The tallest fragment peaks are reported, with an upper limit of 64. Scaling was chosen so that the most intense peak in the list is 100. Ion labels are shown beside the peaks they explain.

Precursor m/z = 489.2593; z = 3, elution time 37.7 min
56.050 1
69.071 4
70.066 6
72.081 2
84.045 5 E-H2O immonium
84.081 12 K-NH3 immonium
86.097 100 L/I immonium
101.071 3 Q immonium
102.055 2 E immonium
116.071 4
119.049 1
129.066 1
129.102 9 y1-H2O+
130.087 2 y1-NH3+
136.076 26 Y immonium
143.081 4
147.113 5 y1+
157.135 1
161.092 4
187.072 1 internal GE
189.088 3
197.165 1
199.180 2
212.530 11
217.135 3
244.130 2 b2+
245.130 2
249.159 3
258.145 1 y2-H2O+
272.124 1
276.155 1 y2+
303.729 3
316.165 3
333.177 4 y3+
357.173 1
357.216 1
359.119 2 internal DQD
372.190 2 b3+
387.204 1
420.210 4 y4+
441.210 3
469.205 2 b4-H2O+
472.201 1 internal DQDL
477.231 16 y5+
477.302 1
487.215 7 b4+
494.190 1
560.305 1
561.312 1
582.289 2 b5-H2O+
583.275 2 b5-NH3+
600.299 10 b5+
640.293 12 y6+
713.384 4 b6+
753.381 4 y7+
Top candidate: KDQDLILYGSGEK, probability 0.90
Mods: none; Monoisotopic mass: 1464.7460 Da; Matched intensity: 77%; Backbone bonds with an ion: 11 of 12; Organism: Fructobacillus tropaeoli; Precursor neutral mass: 1464.756 Da

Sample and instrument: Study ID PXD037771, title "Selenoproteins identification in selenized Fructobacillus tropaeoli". Material from Fructobacillus tropaeoli was analysed. Recorded for this sample: strain: CRL 2034; material: cell-free extract; medium: MRSf; time: 24 h growth; extract: size-exclusion chromatography selenium peak fraction, trypsin digest. Peptides were produced with trypsin as the protease. Precursors were fragmented using HCD; instrument: Q Exactive HF.